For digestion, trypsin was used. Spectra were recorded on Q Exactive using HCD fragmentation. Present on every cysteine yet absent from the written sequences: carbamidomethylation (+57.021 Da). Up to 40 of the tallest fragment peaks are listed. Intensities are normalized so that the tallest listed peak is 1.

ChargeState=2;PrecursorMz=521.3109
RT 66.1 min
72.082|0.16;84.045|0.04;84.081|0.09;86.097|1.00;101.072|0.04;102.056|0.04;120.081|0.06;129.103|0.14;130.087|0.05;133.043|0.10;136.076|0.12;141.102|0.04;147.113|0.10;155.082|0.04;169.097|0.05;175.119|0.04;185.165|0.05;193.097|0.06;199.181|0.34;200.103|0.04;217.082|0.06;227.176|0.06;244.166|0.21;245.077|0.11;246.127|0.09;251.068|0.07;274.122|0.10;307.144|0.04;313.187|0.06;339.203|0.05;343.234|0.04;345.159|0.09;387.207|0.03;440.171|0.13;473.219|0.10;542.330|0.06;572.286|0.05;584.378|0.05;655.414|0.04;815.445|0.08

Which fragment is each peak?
{"147.113": "y1 +K", "244.166": "y2 +P", "343.234": "y3 +V", "542.330": "y5 +AQ", "655.414": "y6 +L", "815.445": "y7 +C", "227.176": "b2 +II", "387.207": "b3 +C", "129.103": "y1-H2O", "130.087": "y1-NH3", "199.181": "a2", "200.103": "int. AQ", "246.127": "int. IC-CO", "274.122": "int. IC", "313.187": "int. LAQ", "345.159": "int. CLA", "473.219": "int. CLAQ", "72.082": "immonium V", "84.045": "immonium Q-NH3", "84.081": "immonium K-NH3", "86.097": "immonium L/I", "101.072": "immonium Q", "133.043": "immonium C(cam)"}

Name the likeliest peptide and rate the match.
* IICLAQVPK [very strong]

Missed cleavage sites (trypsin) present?
No.